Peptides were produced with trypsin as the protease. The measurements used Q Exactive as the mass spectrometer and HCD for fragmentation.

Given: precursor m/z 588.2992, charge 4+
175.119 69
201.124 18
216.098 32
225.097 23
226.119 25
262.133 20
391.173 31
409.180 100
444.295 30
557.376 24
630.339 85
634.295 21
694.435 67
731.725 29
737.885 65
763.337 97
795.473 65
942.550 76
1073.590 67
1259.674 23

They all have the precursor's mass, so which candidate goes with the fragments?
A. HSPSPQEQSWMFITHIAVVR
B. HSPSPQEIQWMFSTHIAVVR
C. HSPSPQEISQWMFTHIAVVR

Answer: C
The b and y ions that match come to 9 for A, 10 for B and 13 for C.

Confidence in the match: 0.99
Assigned peaks: 175.119 is y1 | 444.295 is y4 | 557.376 is y5 | 694.435 is y6 | 942.550 is y8 | 1073.590 is y9 | 1259.674 is y10 | 630.339 is y10^2 | 737.885 is y12^2 | 225.097 is b2 | 409.180 is b4 | 634.295 is b6 | 763.337 is b7 | 391.173 is b4-H2O | 201.124 is IS internal | 216.098 is SQ internal | 226.119 is PQ internal